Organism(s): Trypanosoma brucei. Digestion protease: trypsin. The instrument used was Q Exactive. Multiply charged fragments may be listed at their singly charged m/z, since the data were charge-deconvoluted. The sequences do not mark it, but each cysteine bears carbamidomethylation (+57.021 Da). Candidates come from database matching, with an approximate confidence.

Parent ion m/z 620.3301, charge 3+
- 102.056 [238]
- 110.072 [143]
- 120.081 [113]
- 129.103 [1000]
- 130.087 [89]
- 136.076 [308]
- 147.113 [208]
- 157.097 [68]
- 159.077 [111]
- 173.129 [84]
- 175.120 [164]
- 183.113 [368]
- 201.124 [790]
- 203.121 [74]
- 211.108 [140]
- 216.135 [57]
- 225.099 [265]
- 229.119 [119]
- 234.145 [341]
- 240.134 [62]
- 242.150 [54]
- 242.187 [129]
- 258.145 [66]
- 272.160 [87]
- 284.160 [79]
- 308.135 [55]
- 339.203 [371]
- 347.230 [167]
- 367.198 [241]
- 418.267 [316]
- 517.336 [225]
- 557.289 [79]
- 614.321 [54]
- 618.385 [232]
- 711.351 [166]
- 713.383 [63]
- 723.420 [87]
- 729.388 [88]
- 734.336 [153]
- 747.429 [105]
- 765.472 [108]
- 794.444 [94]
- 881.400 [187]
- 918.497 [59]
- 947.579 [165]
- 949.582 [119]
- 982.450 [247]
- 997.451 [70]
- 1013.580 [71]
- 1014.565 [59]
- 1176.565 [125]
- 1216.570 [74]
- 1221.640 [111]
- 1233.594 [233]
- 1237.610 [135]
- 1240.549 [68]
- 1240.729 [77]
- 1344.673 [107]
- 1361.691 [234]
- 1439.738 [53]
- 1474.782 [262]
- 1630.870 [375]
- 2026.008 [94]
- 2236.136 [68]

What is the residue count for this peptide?
The peptide is 18 residues long.

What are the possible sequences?
1) EVGVLKGEEGNETVALSK: 99%

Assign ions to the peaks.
{"a1": 102.056, "y1-H2O": 129.103, "y1-NH3": 130.087, "y1": 147.113, "int(VG)": 157.097, "a2": 201.124, "b2-H2O": 211.108, "y2-H2O": 216.135, "b2": 229.119, "y2": 234.145, "int(LK)": 242.187, "a3": 258.145, "int(TVA)": 272.160, "y3": 347.230, "b4-H2O": 367.198, "y4": 418.267, "y5": 517.336, "parent-H2O 3+": 614.321, "y6": 618.385, "y14-NH3 2+": 729.388, "y7": 747.429, "b8-H2O": 794.444, "y9": 918.497, "y11": 1176.565, "y12-NH3": 1216.570, "y12": 1233.594, "y13-NH3": 1344.673, "y13": 1361.691, "y14": 1474.782, "y16": 1630.870}

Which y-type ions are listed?
y1, y2, y3, y4, y5, y6, y7, y9, y11, y12, y13, y14 and y16.

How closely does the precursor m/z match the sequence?
The deviation from the calculated m/z of 620.3301 is +0.1 ppm.